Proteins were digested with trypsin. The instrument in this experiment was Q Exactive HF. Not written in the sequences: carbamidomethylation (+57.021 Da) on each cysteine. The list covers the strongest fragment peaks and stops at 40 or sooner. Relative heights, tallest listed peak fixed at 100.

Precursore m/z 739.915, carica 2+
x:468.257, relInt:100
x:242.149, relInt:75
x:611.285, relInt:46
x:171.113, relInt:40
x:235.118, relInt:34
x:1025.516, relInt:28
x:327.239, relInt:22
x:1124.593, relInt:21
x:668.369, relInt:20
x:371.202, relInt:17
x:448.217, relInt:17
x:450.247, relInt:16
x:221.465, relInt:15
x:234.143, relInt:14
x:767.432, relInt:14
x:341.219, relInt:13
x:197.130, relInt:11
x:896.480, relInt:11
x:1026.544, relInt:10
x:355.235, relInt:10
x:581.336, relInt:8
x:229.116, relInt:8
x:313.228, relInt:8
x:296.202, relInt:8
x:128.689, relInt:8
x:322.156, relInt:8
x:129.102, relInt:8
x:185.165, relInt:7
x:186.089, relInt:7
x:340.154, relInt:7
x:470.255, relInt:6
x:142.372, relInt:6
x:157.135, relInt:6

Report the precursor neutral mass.
Neutral mass: 1477.815 Da; formula: (m/z − 1.00728) × 2.

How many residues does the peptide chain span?
Number of residues: 14.

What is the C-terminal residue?
That is lysine (K).

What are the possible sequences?
  LGAIVEEVSLPHSK (0.99)

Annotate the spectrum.
y1-18 129.102, b2 171.113, int. VE 229.116, y2 234.143, int. PH 235.118, b3 242.149, a4 327.239, int. GAIV 341.219, b4 355.235, y3 371.202, y4-18 450.247, y4 468.257, y5 581.336, y6 668.369, y7 767.432, y8 896.480, y9 1025.516, y10 1124.593